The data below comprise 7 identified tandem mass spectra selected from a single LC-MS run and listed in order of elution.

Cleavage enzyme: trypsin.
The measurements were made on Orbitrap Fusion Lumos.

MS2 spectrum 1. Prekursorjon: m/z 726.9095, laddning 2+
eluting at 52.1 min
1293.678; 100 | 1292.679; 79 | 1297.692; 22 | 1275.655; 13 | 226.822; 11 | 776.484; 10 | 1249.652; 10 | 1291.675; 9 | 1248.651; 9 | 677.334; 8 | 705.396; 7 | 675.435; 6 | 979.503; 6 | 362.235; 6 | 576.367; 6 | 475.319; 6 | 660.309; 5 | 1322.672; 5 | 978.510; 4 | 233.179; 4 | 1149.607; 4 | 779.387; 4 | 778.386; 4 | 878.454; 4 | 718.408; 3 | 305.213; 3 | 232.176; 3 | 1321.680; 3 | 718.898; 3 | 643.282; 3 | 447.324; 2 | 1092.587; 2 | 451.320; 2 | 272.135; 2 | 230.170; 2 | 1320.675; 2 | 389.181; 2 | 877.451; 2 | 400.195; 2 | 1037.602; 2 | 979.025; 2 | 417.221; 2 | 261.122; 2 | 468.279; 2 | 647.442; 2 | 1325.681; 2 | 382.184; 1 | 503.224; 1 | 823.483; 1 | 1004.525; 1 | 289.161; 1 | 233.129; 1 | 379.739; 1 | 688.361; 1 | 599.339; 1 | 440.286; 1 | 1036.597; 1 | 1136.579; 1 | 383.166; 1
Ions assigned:
y2 +NR: 289.161
y3 +Q: 417.221
y5 +PY: 677.334
y6 +T: 778.386
y7 +V: 877.451
b1 +[+304.2071]-G: 362.235
b2 +L: 475.319
b3 +T: 576.367
b4 +V: 675.435
b5 +T: 776.484
b7 +PY: 1036.597
y2-NH3: 272.135
y3-NH3: 400.195
y5-NH3: 660.309
a2: 447.324
a4: 647.442
whole tag: 305.213
y6 13C: 779.387
Possible identities:
1) [+304.2071]-GLTVTPYQNR (99%)
Formula: C58[13C]7H106N16[15N]2O19; Precursor error: -0.9 ppm; Order taken from the database: P6-Y7, N9-R10

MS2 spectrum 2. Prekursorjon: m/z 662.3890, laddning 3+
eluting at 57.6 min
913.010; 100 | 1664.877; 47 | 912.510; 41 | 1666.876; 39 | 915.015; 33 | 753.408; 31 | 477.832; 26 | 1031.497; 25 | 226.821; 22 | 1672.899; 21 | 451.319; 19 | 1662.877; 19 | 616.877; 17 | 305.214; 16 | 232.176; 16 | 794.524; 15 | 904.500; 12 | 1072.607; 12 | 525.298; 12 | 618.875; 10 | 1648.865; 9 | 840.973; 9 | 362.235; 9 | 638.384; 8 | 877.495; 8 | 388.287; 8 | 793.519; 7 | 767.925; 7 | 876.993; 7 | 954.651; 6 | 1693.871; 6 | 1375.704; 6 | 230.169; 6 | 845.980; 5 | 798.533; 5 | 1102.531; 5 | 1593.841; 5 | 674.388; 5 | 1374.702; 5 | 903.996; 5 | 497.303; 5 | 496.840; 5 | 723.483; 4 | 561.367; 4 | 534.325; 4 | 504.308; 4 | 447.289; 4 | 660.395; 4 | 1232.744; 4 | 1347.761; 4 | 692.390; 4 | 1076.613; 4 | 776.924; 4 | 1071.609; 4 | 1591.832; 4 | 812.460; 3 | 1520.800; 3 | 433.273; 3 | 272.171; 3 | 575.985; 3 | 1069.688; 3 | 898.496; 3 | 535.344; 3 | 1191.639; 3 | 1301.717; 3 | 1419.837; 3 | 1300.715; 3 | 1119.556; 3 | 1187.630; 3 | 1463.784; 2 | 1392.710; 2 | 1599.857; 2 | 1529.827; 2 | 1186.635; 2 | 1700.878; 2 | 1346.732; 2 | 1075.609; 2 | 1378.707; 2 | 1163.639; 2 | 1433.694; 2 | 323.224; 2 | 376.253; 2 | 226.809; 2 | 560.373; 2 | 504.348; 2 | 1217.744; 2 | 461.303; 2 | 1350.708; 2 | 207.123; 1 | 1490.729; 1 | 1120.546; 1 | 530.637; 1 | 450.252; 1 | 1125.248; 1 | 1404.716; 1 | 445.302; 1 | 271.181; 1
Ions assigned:
y1 +K[+304.2071]: 451.319
y3 +AK[+304.2071]: 954.651
y3(2+): 477.832
y4 +D: 1069.688
y4(2+): 535.344
y5 +Y: 1232.744
y5(2+): 616.877
y6 +D: 1347.761
y6(2+): 674.388
y8(2+) +YL: 812.460
b1 +[+304.2071]-G: 362.235
b2 +Y: 525.298
b3 +L: 638.384
b4 +D: 753.408
b6 +YD: 1031.497
b7 +A: 1102.531
b8(2+) +K[+304.2071]: 767.925
a2: 497.303
whole tag: 305.214
Possible identities:
1) [+304.2071]-GYLDYDAK[+304.2071]K[+304.2071] (99%)
Formula: C73[13C]21H148N14[15N]6O25; Precursor error: +0.0 ppm; Order taken from the database: none

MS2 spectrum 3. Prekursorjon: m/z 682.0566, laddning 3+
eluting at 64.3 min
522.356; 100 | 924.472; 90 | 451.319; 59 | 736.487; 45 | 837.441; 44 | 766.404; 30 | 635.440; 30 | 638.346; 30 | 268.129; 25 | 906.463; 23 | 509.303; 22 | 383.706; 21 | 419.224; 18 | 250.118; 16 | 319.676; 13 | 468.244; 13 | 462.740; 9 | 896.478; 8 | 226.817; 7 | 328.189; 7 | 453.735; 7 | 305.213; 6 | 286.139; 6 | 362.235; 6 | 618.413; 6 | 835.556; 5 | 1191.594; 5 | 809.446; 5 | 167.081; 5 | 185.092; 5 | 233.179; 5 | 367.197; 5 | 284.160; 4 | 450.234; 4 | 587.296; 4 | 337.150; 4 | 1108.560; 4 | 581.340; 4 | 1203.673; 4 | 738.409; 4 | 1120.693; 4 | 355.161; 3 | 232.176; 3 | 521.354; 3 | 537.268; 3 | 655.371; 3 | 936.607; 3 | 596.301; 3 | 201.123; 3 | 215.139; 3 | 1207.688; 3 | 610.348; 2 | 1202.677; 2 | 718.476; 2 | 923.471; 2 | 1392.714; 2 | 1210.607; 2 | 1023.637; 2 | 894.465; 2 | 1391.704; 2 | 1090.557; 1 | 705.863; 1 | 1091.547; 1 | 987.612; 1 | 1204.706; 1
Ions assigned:
y1 +K[+304.2071]: 451.319
y2 +A: 522.356
y3 +L: 635.440
y4 +T: 736.487
y5 +V: 835.556
y6 +T: 936.607
y7 +S: 1023.637
y8 +P: 1120.693
b1 +[+304.2071]-G: 362.235
b2 +F: 509.303
b3 +E: 638.346
b4 +Q: 766.404
b5 +A: 837.441
b6 +S: 924.472
b8 +PS: 1108.560
y3-NH3: 618.413
y4-H2O: 718.476
b6-H2O: 906.463
b8-H2O: 1090.557
b9-H2O: 1191.594
b11-H2O: 1391.704
a3: 610.348
a4: 738.409
a5: 809.446
a6: 896.478
internal SP-H2O: 167.081
internal SP: 185.092
internal TV: 201.123
internal TL: 215.139
internal PST-H2O: 268.129
internal PST: 286.139
whole tag: 305.213
b11-H2O 13C: 1392.714
Possible identities:
1) [+304.2071]-GFEQASPSTVTLAK[+304.2071] (99%)
Formula: C79[13C]14H152N18[15N]4O28; Precursor error: -0.9 ppm; Order taken from the database: none

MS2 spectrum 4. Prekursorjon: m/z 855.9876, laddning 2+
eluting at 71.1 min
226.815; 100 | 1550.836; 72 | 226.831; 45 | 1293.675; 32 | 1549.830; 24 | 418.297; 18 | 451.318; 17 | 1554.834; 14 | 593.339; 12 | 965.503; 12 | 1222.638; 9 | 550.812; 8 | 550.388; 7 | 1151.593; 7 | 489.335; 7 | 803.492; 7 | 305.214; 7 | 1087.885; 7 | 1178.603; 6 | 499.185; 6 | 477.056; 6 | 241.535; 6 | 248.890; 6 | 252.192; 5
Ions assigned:
y5: 593.339
y9: 965.503
y11 +SV: 1151.593
y12 +A: 1222.638
y13 +A: 1293.675
b1 +[+304.2071]-L: 418.297
b2 +A: 489.335
b6: 803.492
whole tag: 305.214
Possible identities:
1) [+304.2071]-LAASVGVSEAALYR (90%)
Formula: C70[13C]7H128N18[15N]2O23; Precursor error: -1.8 ppm; Order taken from the database: S4-V5, V7-E9, A10-R14

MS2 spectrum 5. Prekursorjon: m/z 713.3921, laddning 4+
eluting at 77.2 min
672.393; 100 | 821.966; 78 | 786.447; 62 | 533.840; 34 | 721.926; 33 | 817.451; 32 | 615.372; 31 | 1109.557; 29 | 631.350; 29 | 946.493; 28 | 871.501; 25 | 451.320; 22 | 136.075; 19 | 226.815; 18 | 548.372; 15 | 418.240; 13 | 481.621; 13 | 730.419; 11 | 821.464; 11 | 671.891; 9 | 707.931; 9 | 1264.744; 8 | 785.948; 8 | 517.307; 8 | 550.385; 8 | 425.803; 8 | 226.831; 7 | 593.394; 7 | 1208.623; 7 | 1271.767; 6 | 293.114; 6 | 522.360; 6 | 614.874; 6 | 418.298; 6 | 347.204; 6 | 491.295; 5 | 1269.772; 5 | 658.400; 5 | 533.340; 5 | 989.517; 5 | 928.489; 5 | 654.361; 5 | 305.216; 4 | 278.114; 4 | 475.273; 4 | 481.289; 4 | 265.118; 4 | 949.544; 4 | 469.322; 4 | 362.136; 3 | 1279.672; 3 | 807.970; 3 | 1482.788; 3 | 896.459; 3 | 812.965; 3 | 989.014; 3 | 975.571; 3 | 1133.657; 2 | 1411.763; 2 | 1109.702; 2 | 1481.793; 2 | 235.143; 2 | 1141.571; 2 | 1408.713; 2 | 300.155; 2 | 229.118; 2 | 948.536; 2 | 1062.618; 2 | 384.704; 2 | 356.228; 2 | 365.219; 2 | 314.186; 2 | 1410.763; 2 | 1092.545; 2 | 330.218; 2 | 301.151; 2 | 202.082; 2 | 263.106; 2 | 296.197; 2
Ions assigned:
y3 +TAR: 347.204
y4 +A: 418.240
y5 +V: 517.307
y6 +N: 631.350
y7 +V: 730.419
y8 +S: 817.451
y9 +E: 946.493
y10 +Y: 1109.557
y11 +V: 1208.623
y12 +A: 1279.672
y13 +E: 1408.713
b1 +[+304.2071]-L: 418.298
b2(2+) +K[+304.2071]: 425.803
b3(2+) +S: 469.322
b4(2+) +E: 533.840
b5(2+) +Y: 615.372
b6(2+) +N: 672.393
b7(2+) +V: 721.926
b8(2+) +E: 786.447
b9(2+) +A: 821.966
b10(2+) +V: 871.501
y9-H2O: 928.489
b9-H2O(2+): 812.965
internal VE: 229.118
internal EY-CO: 265.118
internal YN: 278.114
internal EY: 293.114
internal VEA: 300.155
internal SVN: 301.151
Y immonium: 136.075
whole tag: 305.216
Possible identities:
1) [+304.2071]-LK[+304.2071]SEYNVEAVYESVNVATAR (99%)
Formula: C114[13C]14H206N28[15N]4O40; Precursor error: -1.0 ppm; Order taken from the database: T18-R20

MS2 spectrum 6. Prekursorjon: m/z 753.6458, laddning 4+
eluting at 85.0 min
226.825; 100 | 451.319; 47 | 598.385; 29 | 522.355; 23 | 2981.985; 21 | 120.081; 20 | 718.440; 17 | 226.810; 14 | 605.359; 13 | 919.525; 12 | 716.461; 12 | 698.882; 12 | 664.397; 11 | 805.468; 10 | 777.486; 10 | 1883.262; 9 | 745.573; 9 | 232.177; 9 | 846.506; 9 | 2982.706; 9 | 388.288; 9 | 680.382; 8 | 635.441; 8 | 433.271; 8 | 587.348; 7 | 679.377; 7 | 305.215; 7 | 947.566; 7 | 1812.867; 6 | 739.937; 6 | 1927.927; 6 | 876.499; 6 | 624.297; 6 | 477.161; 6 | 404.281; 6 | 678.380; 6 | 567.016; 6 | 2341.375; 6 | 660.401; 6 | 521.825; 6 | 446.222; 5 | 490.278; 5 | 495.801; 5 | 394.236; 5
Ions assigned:
y1 +K[+304.2071]: 451.319
y2 +F: 598.385
y4 +TF: 846.506
y5 +T: 947.566
b1 +[+304.2071]-Q: 433.271
b3 +AT: 605.359
b4 +I: 718.440
b5 +S: 805.468
b6 +N: 919.525
y6-H2O(2+): 521.825
y9-NH3(2+): 680.382
b3-H2O: 587.348
F immonium: 120.081
whole tag: 305.215
Possible identities:
1) [+304.2071]-QATISNFENNPDNTTLTTFFK[+304.2071] (90%)
Formula: C122[13C]14H209N29[15N]4O43; Precursor error: +0.3 ppm; Order taken from the database: A2-T3, F7-L16, T18-F19

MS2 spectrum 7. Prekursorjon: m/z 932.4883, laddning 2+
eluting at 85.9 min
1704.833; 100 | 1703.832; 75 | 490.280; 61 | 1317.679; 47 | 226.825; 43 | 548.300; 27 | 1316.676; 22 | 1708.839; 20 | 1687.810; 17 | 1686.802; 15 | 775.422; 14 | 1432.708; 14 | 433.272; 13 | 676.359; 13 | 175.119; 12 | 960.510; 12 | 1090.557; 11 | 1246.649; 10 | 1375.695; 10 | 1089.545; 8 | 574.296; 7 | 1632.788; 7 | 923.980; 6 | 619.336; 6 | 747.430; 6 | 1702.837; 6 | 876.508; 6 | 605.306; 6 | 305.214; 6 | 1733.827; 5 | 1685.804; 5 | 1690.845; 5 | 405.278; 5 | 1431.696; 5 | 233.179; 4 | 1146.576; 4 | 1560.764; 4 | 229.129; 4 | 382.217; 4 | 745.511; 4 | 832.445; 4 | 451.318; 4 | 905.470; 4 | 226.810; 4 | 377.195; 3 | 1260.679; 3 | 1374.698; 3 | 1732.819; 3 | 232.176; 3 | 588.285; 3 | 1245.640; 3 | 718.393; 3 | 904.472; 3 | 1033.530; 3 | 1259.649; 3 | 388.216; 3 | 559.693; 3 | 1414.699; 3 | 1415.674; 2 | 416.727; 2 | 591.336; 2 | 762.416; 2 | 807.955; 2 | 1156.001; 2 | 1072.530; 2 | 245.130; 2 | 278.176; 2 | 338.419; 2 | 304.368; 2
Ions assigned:
y1 +R: 175.119
y3 +MA: 377.195
y4 +L: 490.280
y5 +D: 605.306
y6 +I: 718.393
y7 +W: 904.472
y9 +GQ: 1089.545
y11 +GV: 1245.640
y12 +A: 1316.676
y13 +D: 1431.696
b1 +[+304.2071]-Q: 433.272
b2 +D: 548.300
b3 +A: 619.336
b4 +G: 676.359
b5 +V: 775.422
b6 +G: 832.445
b7 +Q: 960.510
b8 +W: 1146.576
b10 +ID: 1374.698
y2-NH3: 229.129
y5-NH3: 588.285
y9-NH3: 1072.530
a1: 405.278
a3: 591.336
a5: 747.430
precursor-NH3(2+): 923.980
whole tag: 305.214
Possible identities:
1) [+304.2071]-QDAGVGQWIDLMAR (99%)
Formula: C75[13C]7H131N21[15N]2O24S; Precursor error: -0.7 ppm; Order taken from the database: M12-A13